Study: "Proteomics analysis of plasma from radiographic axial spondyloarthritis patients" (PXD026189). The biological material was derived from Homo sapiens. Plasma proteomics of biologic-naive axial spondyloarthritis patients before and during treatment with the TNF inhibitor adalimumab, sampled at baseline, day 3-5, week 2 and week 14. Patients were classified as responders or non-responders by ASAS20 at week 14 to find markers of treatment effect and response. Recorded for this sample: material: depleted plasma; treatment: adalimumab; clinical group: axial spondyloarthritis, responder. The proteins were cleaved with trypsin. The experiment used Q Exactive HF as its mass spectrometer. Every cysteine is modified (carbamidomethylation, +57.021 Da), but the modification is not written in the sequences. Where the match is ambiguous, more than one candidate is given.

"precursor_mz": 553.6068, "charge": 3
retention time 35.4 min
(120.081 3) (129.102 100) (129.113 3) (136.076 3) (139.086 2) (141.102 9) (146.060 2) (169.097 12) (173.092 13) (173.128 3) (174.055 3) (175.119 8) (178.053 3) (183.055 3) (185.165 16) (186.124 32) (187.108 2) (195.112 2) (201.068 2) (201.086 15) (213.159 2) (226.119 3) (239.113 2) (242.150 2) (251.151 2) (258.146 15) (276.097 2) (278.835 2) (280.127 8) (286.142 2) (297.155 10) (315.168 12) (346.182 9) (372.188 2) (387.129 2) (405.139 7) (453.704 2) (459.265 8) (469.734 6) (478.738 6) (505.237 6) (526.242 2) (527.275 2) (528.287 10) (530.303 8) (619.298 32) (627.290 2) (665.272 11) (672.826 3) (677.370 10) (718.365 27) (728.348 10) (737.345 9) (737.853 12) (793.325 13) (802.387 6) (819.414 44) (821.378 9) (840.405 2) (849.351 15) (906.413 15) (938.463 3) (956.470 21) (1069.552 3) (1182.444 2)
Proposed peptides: {"GKEGW(+31.99)IHTVCINGR": "90%"}
Monoisotopic mass: 1657.7995 Da; Precursor mass error: -0.5 ppm; Bonds covered: 11 of 13; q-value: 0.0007; Source protein: Complement factor H (CFH, P08603); Species: Homo sapiens; Neutral mass: 1657.799 Da; Order not shown by the fragments: G1-K2, N12-G13
Assignments: 175.12 y1, 346.18 y3, 459.27 y4, 619.30 y5, 718.37 y6, 819.41 y7, 956.47 y8, 478.74 y8^2, 1069.55 y9, 672.83 y11^2, 737.35 y12^2, 186.12 b2, 315.17 b3, 372.19 b4, 840.41 b7, 802.39 y7-NH3, 938.46 y8-H2O, 469.73 y8-H2O^2, 728.35 y12-H2O^2, 169.10 b2-NH3, 297.16 b3-H2O, 239.11 HT internal, 251.15 IH internal, 258.15 KE internal, 276.10 GW(+31.99) internal, 387.13 EGW(+31.99)-H2O internal, 405.14 EGW(+31.99) internal, 526.24 GW(+31.99)IH internal, 129.11 immonium R, 737.85 y12^2+i